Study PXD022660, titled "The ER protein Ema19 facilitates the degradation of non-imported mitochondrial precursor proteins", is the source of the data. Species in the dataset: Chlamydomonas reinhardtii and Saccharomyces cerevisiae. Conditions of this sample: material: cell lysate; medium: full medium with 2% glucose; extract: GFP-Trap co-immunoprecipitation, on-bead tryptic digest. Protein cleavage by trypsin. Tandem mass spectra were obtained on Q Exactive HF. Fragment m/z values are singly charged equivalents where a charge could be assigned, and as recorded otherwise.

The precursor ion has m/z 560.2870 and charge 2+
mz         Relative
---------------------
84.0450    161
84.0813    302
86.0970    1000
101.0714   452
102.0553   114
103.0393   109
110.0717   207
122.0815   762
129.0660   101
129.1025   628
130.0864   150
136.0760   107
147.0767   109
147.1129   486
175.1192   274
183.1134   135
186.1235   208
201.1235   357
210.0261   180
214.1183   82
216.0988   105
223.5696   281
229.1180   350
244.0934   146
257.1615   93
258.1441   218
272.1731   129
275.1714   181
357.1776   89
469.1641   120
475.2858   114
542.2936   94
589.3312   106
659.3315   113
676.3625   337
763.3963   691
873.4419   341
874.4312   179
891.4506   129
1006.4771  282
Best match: LDQSSNSLQK
Est. probability: 0.99
Competing matches: none
PTMs: none; Theoretical neutral mass: 1118.5568 Da; Error: +2.4 ppm; Backbone bonds with an ion: 8 of 9; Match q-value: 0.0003; Source protein: ADP-ribosylation factor GTPase-activating protein effector protein 2 (AGE2, P40529); Species: Saccharomyces cerevisiae; Measured neutral mass: 1118.559 Da; Order not shown by the fragments: S7-L8
Annotated peaks: immonium Q-NH3 (84.0450) | immonium K-NH3 (84.0813) | immonium L/I (86.0970) | immonium Q (101.0714) | y1-H2O (129.1025) | y1-NH3 (130.0864) | y1 (147.1129) | a2 (201.1235) | QS internal (216.0988) | b2 (229.1180) | DQ internal (244.0934) | y2-H2O (257.1615) | y2-NH3 (258.1441) | y2 (275.1714) | b3 (357.1776) | y4 (475.2858) | y5 (589.3312) | y6-NH3 (659.3315) | y6 (676.3625) | y7 (763.3963) | y8-H2O (873.4419) | y8-NH3 (874.4312) | y8 (891.4506) | y9 (1006.4771)